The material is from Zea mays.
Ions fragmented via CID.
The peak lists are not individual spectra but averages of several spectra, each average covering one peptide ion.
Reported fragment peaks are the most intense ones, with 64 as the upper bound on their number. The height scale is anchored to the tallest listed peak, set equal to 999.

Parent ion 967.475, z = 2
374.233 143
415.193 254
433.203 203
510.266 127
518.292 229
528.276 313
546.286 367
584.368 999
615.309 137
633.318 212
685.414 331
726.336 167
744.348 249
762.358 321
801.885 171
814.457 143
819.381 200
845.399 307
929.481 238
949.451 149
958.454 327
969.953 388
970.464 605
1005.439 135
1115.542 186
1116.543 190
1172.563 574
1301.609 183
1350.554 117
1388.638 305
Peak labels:
y3 +QVK	374.233
y5 +PL	584.368
y6 +T	685.414
y7 +E	814.457
y8 +D	929.481
y10 +GE	1115.542
y11 +G	1172.563
y12 +E	1301.609
y13 +S	1388.638
y15++ +TL	801.885
y16++ +S	845.399
b4	433.203
b5 +L	546.286
b6 +S	633.318
b7 +E	762.358
b8 +G	819.381
b10 +GE	1005.439
b13 +DET	1350.554
b4-H2O	415.193
b5-H2O	528.276
b6-H2O	615.309
b7-H2O	744.348
a5	518.292
parent-H2O++	958.454
y10 iso1	1116.543
Assignment: LMSTLSEGGEDETPLQVK [0.99]
PTMs: none | Calculated monoisotopic mass: 1932.9350 Da | Intensity explained: 83% | Cleavages seen: 12 of 17 | Order not shown by the fragments: L1-M2, G9-E10, P14-L15, Q16-K18